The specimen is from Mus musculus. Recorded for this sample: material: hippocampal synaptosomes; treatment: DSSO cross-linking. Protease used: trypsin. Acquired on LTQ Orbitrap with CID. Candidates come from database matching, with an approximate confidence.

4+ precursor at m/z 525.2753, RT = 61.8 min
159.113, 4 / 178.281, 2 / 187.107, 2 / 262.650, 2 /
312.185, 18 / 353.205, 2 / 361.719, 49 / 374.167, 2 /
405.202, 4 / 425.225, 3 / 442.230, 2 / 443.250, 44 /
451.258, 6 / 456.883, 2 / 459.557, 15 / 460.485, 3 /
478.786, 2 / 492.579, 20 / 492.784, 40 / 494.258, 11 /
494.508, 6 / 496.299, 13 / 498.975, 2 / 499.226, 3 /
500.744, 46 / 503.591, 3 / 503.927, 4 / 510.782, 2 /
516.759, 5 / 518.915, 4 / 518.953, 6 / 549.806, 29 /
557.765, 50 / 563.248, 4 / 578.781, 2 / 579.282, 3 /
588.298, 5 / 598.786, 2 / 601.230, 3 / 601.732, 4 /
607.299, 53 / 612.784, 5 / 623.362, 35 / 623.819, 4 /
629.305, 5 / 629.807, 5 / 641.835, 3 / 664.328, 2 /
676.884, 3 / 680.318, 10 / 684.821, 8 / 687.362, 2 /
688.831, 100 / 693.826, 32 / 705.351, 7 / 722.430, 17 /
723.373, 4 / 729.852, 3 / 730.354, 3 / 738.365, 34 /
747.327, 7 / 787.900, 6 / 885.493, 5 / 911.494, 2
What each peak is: 262.650 b5 2+; 312.185 b6 2+; 353.205 b7-NH3 2+; 361.719 b7 2+; 374.167 y6 2+; 405.202 y10 3+; 425.225 b4; 443.250 b8 2+; 451.258 b12 3+; 459.557 y11 3+; 492.579 y12 3+; 492.784 b9 2+; 500.744 y8 2+; 549.806 b10 2+; 557.765 y9 2+; 598.786 y10-NH3 2+; 607.299 y10 2+; 623.362 b6; 680.318 y11-NH3 2+; 688.831 y11 2+; 722.430 b7; 729.852 y12-NH3 2+; 730.354 y12-NH3 2+ 13C; 738.365 y12 2+; 747.327 y6; 787.900 y13 2+; 885.493 b8
Potential peptides:
1. RNPGVVVYVNPRPC[Carbamidomethyl]AM[Oxidation]PR (confidence 90%)
PTMs: carbamidomethylation on C14 and oxidation on M16 | Precursor mass error: -0.2 ppm | Intensity explained: 77% | Cleavages seen: 8 of 17 | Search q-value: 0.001